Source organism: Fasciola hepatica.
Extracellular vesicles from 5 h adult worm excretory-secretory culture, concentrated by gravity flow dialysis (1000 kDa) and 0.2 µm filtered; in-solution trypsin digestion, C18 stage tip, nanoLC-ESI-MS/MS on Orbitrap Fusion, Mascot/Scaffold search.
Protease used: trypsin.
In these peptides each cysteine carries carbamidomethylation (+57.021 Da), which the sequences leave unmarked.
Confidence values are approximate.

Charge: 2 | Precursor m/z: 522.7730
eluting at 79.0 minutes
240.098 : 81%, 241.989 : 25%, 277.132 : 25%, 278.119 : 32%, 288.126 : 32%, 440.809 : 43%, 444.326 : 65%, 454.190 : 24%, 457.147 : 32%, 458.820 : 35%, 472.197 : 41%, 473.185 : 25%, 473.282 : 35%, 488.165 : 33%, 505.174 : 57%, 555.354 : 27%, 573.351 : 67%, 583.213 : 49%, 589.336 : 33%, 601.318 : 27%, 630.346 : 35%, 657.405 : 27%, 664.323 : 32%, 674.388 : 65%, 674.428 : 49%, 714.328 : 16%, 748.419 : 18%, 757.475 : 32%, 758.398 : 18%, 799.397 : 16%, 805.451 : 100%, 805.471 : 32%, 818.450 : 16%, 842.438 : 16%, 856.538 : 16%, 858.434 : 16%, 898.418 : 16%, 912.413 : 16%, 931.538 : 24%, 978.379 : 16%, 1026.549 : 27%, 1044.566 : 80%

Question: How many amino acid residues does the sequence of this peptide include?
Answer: Peptide length = 9 residues.

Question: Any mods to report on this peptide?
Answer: Affirmative: cyclisation to pyroglutamate on the N-terminus.

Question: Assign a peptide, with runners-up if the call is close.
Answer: [Gln->pyro-Glu]-QQMTELIAK 98%

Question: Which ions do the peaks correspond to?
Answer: 444.326 is y4, 573.351 is y5 +E, 805.451 is y7 +MT, 240.098 is b2 +[Gln->pyro-Glu]-QQ, 898.418 is b8, 555.354 is y5-H2O, 583.213 is b5-H2O

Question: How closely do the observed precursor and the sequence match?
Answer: Theoretical m/z 522.7733; mass error -0.7 ppm.

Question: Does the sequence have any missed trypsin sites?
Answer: No missed sites.

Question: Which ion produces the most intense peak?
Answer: m/z 805.451 = y7; the last 7 residues (MTELIAK), charge 1+.